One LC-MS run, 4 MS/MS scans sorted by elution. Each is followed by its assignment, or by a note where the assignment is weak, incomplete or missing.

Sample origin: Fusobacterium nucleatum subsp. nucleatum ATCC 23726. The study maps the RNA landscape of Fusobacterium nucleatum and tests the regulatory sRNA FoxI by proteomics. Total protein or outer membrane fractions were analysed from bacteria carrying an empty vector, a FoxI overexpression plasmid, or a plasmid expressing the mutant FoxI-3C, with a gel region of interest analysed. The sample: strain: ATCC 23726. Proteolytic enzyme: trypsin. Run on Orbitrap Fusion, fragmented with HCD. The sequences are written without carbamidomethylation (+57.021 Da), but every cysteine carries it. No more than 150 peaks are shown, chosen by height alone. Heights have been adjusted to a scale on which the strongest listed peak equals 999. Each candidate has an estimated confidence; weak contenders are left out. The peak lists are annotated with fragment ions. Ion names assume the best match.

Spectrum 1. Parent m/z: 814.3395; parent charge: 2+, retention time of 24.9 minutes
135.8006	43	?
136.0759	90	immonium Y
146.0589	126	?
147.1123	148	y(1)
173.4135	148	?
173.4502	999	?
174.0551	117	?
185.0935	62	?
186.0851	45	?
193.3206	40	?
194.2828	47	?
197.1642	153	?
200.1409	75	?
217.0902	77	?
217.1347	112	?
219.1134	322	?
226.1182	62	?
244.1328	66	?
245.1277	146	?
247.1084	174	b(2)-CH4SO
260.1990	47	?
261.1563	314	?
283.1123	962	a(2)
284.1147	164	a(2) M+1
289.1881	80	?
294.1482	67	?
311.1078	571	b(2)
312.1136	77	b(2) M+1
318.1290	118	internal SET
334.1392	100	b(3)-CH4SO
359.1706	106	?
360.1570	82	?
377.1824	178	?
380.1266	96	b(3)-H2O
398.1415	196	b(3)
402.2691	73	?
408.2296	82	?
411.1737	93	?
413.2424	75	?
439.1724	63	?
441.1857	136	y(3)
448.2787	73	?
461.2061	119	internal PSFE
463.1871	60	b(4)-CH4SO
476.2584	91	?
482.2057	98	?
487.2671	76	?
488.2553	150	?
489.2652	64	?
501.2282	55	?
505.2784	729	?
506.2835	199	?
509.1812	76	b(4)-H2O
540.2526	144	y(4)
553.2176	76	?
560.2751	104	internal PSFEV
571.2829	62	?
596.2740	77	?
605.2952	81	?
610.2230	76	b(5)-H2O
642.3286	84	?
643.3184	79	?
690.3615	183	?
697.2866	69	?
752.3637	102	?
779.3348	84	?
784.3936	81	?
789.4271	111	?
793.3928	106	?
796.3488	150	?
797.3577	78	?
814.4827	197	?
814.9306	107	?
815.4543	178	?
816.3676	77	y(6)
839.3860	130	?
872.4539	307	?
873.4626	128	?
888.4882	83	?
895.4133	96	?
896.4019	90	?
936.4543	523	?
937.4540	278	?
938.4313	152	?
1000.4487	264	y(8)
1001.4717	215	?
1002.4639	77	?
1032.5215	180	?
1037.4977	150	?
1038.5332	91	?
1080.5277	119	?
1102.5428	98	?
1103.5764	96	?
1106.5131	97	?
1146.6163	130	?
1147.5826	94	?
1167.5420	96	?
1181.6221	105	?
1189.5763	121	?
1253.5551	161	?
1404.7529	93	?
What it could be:
1. M[+15.9949]YSETPSFEVMM[+31.9898]K	low
2. M[+15.9949]YSETPSFEVM[+31.9898]MK	low
Too few site-determining ions to place the modification firmly.

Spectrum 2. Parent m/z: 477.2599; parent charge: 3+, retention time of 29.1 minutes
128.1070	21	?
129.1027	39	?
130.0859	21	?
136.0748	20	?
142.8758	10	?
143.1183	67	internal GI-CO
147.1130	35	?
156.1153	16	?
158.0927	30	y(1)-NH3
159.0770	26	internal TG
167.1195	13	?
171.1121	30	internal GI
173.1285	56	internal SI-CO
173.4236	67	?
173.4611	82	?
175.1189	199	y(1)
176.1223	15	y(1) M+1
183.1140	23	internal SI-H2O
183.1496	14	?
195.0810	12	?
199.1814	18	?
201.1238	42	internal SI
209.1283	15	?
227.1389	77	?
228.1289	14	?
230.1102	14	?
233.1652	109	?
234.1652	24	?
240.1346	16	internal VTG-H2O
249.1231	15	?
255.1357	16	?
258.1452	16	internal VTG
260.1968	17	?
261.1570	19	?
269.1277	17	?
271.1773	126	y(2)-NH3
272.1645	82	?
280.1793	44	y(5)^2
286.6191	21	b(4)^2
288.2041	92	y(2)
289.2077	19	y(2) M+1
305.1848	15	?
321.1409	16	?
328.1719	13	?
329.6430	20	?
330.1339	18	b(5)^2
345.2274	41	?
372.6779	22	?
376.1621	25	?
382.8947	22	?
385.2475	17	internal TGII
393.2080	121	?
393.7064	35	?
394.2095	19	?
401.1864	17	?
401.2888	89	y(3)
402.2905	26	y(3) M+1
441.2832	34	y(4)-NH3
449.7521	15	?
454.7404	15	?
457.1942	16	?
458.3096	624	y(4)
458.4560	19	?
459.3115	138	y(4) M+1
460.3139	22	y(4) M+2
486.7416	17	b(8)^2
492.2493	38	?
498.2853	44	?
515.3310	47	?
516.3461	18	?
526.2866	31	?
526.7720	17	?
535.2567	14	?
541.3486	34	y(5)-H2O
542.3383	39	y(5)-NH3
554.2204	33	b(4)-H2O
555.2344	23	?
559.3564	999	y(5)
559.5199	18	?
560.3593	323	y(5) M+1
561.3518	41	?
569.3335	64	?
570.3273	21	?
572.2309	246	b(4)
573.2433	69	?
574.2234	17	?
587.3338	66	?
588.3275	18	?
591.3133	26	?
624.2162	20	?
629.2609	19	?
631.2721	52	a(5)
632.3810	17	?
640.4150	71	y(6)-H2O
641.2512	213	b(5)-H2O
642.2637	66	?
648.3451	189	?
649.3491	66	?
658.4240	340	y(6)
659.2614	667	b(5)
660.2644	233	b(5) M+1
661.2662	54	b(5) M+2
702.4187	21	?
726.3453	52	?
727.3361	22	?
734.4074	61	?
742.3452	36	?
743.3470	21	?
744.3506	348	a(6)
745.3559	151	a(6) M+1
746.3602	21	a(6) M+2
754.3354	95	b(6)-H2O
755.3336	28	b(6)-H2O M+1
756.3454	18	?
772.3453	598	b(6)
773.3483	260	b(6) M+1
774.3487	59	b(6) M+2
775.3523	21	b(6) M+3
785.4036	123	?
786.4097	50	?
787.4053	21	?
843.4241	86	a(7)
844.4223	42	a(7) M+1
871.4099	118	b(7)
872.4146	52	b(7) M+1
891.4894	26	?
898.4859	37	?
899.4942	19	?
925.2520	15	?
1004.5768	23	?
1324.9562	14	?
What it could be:
1. [+42.0106]-EREDSIVTGIIR	moderate

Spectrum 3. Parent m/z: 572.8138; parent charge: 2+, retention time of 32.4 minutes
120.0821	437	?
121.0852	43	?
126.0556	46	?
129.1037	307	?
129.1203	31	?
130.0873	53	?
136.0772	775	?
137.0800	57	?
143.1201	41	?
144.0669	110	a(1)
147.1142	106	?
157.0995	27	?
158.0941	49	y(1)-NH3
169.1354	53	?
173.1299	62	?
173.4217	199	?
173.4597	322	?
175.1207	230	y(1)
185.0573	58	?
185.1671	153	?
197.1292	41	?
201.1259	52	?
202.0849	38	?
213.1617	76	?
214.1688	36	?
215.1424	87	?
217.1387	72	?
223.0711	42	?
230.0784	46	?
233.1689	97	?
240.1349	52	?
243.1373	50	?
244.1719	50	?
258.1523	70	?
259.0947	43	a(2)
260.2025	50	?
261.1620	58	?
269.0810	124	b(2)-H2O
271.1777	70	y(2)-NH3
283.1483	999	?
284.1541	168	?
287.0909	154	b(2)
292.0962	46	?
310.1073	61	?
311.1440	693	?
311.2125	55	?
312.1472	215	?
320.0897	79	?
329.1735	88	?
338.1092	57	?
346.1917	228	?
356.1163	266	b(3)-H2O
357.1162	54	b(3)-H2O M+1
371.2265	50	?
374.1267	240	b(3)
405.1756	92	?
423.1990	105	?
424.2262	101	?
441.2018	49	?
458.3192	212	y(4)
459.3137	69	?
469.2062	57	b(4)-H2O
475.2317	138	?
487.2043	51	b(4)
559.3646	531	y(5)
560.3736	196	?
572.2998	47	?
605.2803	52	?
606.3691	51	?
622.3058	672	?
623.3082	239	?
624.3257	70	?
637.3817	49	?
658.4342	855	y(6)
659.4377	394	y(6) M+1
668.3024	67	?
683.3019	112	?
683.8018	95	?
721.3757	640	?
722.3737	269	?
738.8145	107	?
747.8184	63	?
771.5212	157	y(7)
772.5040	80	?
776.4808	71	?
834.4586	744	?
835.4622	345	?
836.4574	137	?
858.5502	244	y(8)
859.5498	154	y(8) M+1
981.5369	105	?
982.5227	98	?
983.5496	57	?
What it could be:
1. [+42.0106]-EDSIVTGIIR	moderate

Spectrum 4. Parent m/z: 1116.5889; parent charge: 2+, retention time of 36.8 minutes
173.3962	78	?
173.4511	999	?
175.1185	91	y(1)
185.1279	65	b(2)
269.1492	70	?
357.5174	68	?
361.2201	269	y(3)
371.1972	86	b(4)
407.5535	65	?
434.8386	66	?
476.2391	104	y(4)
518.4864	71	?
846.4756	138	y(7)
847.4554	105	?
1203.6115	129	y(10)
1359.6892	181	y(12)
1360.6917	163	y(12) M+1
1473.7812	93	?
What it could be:
1. ALEGLEFLGVELDKEIN[+0.9840]SVR	high